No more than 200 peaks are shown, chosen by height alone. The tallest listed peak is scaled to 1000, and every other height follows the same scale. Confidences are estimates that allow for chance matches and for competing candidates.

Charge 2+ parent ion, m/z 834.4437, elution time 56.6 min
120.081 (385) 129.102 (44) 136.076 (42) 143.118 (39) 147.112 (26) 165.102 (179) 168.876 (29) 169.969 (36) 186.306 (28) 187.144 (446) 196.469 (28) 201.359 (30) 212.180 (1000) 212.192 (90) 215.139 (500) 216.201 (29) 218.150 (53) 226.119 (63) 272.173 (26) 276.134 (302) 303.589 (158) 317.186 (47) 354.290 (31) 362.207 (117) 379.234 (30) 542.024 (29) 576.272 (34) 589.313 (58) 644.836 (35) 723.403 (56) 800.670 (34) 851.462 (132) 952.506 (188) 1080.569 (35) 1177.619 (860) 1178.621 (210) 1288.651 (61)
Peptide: TLFQPQTGAYQTLAK selected as M+1 - 90%
Share of listed intensity explained: 66% | Cleavages seen: 9 of 14 | Protein match: Protein transport protein Sec24C (SEC24C, P53992) | Observed mass: 1666.873 Da (M+1 peak)
Fragment assignments: 147.112 y1, 218.150 y2, 723.403 y6, 851.462 y8, 952.506 y9, 1080.569 y10, 1177.619 y11, 589.313 y11++, 215.139 b2, 362.207 b3, 129.102 y1-H2O, 1288.651 y12-NH3, 644.836 y12-NH3++, 187.144 a2, 226.119 internal-QP, 276.134 internal-FQ, 120.081 F immonium, 136.076 Y immonium, 1178.621 y11 iso1

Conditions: The sample analysed here came from Homo sapiens. Sample details: strain: primary adipose-derived stem cells; medium: StemPro E8 serum- and albumin-free medium; time: 24 h preconditioning; method: nanoUPLC C18 reversed phase, Q Exactive Plus, positive mode, label-free. The peptides come from proteins digested with trypsin. The technique used to fragment the peptides was HCD.